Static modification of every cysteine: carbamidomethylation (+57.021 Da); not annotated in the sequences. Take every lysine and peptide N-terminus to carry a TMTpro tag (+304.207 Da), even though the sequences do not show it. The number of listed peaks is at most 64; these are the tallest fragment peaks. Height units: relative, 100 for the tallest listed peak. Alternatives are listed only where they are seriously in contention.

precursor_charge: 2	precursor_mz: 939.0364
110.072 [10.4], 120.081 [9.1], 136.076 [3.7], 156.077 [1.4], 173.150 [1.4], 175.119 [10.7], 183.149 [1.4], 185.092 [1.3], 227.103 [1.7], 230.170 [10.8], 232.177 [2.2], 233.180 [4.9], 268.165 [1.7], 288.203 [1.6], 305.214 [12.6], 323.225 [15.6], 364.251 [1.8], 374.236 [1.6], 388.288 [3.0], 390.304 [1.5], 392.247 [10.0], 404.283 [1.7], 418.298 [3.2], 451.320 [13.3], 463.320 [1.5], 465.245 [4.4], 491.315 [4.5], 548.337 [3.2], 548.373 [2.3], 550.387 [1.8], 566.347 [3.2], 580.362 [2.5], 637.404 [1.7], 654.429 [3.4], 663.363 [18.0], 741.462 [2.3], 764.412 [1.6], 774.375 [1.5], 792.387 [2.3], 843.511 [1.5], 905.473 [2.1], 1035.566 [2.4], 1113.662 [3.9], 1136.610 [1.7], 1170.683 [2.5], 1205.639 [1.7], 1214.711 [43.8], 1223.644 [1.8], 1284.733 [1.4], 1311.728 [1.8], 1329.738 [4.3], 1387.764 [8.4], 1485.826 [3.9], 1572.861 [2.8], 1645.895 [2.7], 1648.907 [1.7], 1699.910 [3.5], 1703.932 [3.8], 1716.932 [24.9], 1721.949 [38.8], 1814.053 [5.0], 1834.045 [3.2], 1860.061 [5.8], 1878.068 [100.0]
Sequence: SVGN(deam)TSALTSPLGIVR
Match confidence: 99%
Alternative assignments: none found
Mods: deamidation on N4 | Formula: C75[13C]7H142N20[15N]2O27 | Share of listed intensity explained: 30% | Cleavages seen: 9 of 15 | Protein: Myeloid-associated differentiation marker (MYADM, A0A9F2R253) | Residues: 8-23 | Taxon: Python bivittatus | Neutral mass: 1876.058 Da
Marked peaks: y1 (175.119) | y6 (654.429) | y7 (741.462) | y11 (1113.662) | y12 (1214.711) | y13 (1329.738) | y15 (1485.826) | b1 (392.247) | b2 (491.315) | b3 (548.337) | b4 (663.363) | b5 (764.412) | b8 (1035.566) | b9 (1136.610) | b10 (1223.644) | y6-NH3 (637.404) | y13-H2O (1311.728) | b10-H2O (1205.639) | a1 (364.251) | a2 (463.320) | PLG internal (268.165) | cleaved tag (305.214)

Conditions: Taxon: Python bivittatus. Sample conditions: material: heart ventricle tissue; mixed: pooled feeding timepoints (TMT multiplex). Digestion protease: trypsin. Mass spectrometer used: Q Exactive HF-X. These are deconvoluted peaks, so an ion of higher charge, the precursor included, can appear at its 1+ m/z.